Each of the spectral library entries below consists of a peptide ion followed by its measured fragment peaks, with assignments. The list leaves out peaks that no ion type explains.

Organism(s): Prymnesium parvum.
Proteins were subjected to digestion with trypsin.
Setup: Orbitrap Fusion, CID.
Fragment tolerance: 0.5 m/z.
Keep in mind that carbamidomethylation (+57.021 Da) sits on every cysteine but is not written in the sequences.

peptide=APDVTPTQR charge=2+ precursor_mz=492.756
175.14 (rel. 62) y1
284.09 (rel. 47) b3
383.22 (rel. 70) b4
457.21 (rel. 106) y8++
466.27 (rel. 134) b5-H2O
483.72 (rel. 999) prec-H2O++
501.37 (rel. 77) y4
502.35 (rel. 29) y4 isotope
602.33 (rel. 160) y5
603.26 (rel. 30) y5 isotope
701.34 (rel. 32) y6
Estimated confidence: 99%

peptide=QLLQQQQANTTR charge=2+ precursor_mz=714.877
242.02 (rel. 120) b2
276.13 (rel. 119) y2
355.31 (rel. 299) b3
377.16 (rel. 255) y3
483.33 (rel. 113) b4
491.33 (rel. 190) y4
562.30 (rel. 270) y5
594.30 (rel. 231) b5-NH3
611.34 (rel. 147) b5
705.94 (rel. 999) prec-H2O++
818.40 (rel. 313) y7
867.54 (rel. 135) b7
921.57 (rel. 124) b8-NH3
946.48 (rel. 339) y8
1052.54 (rel. 100) b9
1074.51 (rel. 208) y9
1187.68 (rel. 110) y10
Estimated confidence: 99%